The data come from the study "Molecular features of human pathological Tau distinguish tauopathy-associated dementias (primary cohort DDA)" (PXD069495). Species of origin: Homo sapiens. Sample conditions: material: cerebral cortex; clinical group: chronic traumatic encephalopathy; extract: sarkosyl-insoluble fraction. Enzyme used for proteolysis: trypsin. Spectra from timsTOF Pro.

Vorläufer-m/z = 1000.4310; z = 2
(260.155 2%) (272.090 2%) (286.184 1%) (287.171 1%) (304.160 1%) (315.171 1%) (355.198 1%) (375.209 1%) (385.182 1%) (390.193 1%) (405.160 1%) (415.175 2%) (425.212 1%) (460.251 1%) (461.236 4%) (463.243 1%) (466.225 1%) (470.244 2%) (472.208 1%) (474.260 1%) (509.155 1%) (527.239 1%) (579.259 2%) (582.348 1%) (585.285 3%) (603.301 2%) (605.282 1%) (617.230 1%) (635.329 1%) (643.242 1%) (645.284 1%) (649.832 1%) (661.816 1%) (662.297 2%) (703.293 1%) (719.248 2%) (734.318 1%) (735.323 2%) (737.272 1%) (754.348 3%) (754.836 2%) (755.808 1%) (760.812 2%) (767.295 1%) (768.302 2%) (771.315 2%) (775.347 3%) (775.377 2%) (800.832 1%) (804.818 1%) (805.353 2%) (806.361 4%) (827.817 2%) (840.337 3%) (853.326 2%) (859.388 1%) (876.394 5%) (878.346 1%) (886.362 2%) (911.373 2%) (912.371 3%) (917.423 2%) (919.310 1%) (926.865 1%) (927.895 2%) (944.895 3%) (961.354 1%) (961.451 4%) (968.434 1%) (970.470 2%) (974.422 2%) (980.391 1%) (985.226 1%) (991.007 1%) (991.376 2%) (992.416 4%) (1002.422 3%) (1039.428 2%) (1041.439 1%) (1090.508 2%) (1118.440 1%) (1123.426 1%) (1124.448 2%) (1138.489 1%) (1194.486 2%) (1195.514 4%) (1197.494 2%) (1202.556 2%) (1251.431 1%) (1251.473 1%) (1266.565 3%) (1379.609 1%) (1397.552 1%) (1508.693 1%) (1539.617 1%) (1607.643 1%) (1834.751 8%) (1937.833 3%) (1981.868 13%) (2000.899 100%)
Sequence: LLC(+71.04)GM(+15.99)EAGVQASC(+71.04)M(+15.99)QER 90%
PTMs: propionamide on C3, oxidation on M5, propionamide on C13 and oxidation on M14
Molecular formula: C78H134N24O29S4
Error: -7.8 ppm
Backbone bonds with an ion: 9 of 16
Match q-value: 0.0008
From protein: Syntaphilin (SNPH, O15079)
Neutral mass: 1998.847 Da
Order taken from the database: L1-M5, S12-C13, M14-Q15, E16-R17
Labelled peaks: y2 at 304.160, y4 at 579.259, b5 at 605.282, b6 at 734.318, b7 at 805.353, y6 at 840.337, y15-H2O++ at 878.346, y7 at 911.373, b9 at 961.451, prec-CH4SO++ at 968.434, y8 at 1039.428, y9 at 1138.489, y10 at 1195.514, y11-CH4SO at 1202.556, y11 at 1266.565